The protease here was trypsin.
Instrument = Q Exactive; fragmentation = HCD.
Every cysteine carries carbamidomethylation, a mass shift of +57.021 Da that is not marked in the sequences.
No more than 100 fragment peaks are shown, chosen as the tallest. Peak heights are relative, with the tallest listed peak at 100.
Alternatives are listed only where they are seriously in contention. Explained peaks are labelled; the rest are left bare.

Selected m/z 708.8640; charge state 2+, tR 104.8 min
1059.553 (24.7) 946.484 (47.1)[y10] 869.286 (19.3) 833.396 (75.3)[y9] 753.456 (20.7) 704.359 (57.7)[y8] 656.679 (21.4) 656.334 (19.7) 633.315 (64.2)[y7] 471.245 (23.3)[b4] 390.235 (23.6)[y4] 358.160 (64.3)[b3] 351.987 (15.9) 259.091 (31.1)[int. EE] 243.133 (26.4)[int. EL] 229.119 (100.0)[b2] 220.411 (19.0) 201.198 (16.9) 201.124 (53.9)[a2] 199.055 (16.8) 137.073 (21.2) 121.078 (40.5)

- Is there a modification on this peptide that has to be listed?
  No, none to report.

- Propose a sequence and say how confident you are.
  VEELIEAGADGSVK (confidence 99%)

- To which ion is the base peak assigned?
  At m/z 229.119 the ion is b2, which denotes the first 2 residues (VE), charge 1+.

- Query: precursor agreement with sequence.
  Compared with the calculated m/z (708.8645), the error amounts to -0.7 ppm.

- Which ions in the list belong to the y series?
  y4, y7, y8, y9 and y10.

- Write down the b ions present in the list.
  b2, b3 and b4.